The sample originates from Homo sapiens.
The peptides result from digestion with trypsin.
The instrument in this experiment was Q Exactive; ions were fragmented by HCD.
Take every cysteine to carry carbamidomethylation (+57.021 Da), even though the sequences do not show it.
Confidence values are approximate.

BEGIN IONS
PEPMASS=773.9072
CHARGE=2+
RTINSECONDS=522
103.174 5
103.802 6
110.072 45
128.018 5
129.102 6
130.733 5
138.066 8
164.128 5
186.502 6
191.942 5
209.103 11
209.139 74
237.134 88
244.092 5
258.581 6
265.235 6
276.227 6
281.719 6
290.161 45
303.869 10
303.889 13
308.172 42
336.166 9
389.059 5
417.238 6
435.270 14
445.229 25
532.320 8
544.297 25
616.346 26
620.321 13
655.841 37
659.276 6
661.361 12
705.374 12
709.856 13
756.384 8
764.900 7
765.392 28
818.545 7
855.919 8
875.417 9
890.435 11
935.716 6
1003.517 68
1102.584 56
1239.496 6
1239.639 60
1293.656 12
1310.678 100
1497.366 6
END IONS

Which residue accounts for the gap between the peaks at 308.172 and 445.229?
For a gap of 137.057, the match is histidine (H), with residue mass 137.059.

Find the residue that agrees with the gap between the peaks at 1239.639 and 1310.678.
The gap amounts to 71.039; the matching residue is alanine (A) at residue mass 71.037.

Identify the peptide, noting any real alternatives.
HVAHVLNDETQRK
Certainty: 99%
Alternative assignments: none

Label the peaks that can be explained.
imm H = 110.072; y_1-H2O = 129.102; int AH = 209.103; a_2 = 209.139; b_2 = 237.134; b_3-H2O = 290.161; b_3 = 308.172; a_4 = 417.238; b_4 = 445.229; y_4 = 532.320; b_5 = 544.297; y_10++ = 620.321; y_11++ = 655.841; y_5 = 661.361; y_12++ = 705.374; prec-H2O++ = 764.900; prec-NH3++ = 765.392; y_7 = 890.435; y_8 = 1003.517; y_9 = 1102.584; y_10 = 1239.639; y_11-NH3 = 1293.656; y_11 = 1310.678

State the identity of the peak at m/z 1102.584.
For m/z 1102.584, the assignment is y_9: the last 9 residues (VLNDETQRK), charge 1+.

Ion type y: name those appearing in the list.
y4, y5, y7, y8, y9, y10, y11 and y12.

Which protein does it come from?
Pre-mRNA-splicing factor 18 (PRPF18, Q99633), residues 301 to 313.

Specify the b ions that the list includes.
b2, b3, b4 and b5.